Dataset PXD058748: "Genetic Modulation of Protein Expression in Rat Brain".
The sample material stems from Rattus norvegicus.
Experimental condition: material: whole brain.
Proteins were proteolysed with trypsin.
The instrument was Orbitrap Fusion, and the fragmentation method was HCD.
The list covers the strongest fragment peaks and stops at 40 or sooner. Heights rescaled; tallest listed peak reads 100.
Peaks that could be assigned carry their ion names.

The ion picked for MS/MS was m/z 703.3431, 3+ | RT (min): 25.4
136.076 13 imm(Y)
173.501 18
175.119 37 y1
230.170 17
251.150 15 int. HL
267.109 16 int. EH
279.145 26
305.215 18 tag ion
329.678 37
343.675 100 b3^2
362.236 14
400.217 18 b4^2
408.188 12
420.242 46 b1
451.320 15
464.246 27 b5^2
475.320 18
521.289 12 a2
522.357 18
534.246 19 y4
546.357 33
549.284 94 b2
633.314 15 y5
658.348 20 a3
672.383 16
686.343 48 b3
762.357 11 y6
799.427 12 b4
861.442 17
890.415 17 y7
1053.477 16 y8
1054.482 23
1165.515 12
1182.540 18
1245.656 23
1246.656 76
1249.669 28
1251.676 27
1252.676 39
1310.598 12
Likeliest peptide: (tmtpro)-DEHLQQYQEVC(cam)AQR [confident]
Modified residues: a TMTpro tag on the N-terminus and carbamidomethylation on C11
Chemical formula: C82[13C]7H139N25[15N]2O30S
Calculated monoisotopic mass: 2107.0077 Da
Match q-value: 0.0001
Species: Rattus norvegicus
Measured neutral mass: 2107.007 Da